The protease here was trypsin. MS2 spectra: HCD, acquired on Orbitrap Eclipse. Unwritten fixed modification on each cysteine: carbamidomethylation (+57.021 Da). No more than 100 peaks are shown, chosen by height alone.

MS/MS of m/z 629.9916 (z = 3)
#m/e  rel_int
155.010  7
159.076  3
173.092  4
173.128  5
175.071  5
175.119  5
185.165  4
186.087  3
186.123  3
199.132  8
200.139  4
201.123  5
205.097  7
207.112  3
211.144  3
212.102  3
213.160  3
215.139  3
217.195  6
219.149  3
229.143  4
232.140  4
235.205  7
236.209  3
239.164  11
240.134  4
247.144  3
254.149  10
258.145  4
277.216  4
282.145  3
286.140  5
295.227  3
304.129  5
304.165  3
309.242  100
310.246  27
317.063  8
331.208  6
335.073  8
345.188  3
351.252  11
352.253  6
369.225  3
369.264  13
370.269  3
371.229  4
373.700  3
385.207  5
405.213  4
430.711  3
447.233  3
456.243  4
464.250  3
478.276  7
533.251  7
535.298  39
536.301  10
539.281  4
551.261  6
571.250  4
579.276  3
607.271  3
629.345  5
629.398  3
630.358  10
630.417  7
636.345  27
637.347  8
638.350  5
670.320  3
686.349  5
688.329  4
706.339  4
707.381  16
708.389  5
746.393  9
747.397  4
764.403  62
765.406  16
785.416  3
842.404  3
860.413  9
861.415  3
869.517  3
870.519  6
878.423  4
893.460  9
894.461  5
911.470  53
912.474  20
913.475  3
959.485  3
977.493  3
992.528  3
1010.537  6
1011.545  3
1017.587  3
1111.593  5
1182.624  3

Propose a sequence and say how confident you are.
SSFN[+0.9840]GIVATVFGATGFVGR (high, 95%)

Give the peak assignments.
764.403 is y8, 911.470 is y9, 535.298 is y5, 636.345 is y6, 912.474 is y9 isotope, 707.381 is y7, 765.406 is y8 isotope, 536.301 is y5 isotope, 860.413 is b9-H2O, 893.460 is y9-H2O, 746.393 is y8-H2O, 637.347 is y6 isotope, 205.097 is internal FG, 478.276 is y4, 1010.537 is y10, 331.208 is y3, 304.129 is b3-H2O, 201.123 is internal TV, 894.461 is y9-H2O isotope, 708.389 is y7 isotope, 173.128 is internal TV-CO, 286.140 is internal N[+0.9840]GI, 638.350 is y6 2nd isotope, 1111.593 is y11, 175.119 is y1, 175.071 is b2, 385.207 is internal N[+0.9840]GIV, 706.339 is b7, 232.140 is y2, 405.213 is internal TVFG, 688.329 is b7-H2O, 371.229 is internal VATV, 878.423 is b9, 456.243 is y9 2+, 185.165 is internal IV-CO, 173.092 is internal AT, 747.397 is y8-H2O isotope, 607.271 is b6, 219.149 is internal VF-CO, 861.415 is b9-H2O isotope, 1182.624 is y12, 1011.545 is y10 isotope, 579.276 is a6, 159.076 is internal TG, 977.493 is b10, 959.485 is b10-H2O, 304.165 is internal VFG, 247.144 is internal VF, 345.188 is y7-H2O 2+, 992.528 is y10-H2O, 373.700 is y8-H2O 2+, 447.233 is y9-H2O 2+, 213.160 is internal IV, 913.475 is y9 2nd isotope

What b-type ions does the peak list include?
b2, b6, b7, b9 and b10.

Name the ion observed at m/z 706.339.
At m/z 706.339: b7, corresponding to the first 7 residues (SSFNGIV), charge 1+.